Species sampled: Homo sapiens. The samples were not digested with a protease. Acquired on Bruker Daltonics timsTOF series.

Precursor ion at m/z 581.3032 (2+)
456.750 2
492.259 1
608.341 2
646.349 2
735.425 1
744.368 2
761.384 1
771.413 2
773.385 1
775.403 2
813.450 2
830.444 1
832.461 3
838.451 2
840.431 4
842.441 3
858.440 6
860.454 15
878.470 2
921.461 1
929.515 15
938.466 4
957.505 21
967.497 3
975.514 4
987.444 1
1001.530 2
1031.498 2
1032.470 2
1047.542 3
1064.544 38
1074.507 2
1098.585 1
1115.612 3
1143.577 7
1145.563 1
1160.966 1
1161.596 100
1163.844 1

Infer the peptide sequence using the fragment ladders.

Precursor (2+) at m/z 581.3032: neutral mass 1160.592 Da.

y series read C-terminus first; origin at water plus a proton (19.018):
y? 838.451: +819.433 = a stretch that the mass alone does not identify
y? 967.497: +129.046 = E
y? 1064.544: +97.047 = P
Spacing between the final y ion and MH+: 97.06 = P

b-ion series, N-terminus onward, starting at 1.007 (a proton):
b? 608.341: +607.334 = a stretch that the mass alone does not identify
b? 771.413: +163.072 = Y
b? 858.440: +87.027 = S
b? 957.505: +99.065 = V
The whole peptide (MH+ - H2O) lies 186.08 above the last b ion, matching W

b 608.341 plus y 838.451 differs from the neutral mass plus two protons by 284.19 = a gap that could be K + R

Reading, N- to C-terminus: PPE{284.19}YSVW (unresolved stretches are given as masses).

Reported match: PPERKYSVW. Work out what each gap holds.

- RK: calculated 284.196, observed 284.19
Total: 1160.598 Da calculated, 1160.592 Da from the precursor.

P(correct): 99%
Peak annotations:
838.45: y6
967.50: y7
1064.54: y8
608.34: b5
771.41: b6
858.44: b7
957.51: b8
840.43: b7-18
830.44: a7
929.52: a8
1161.60: p
761.38: internal PERKYS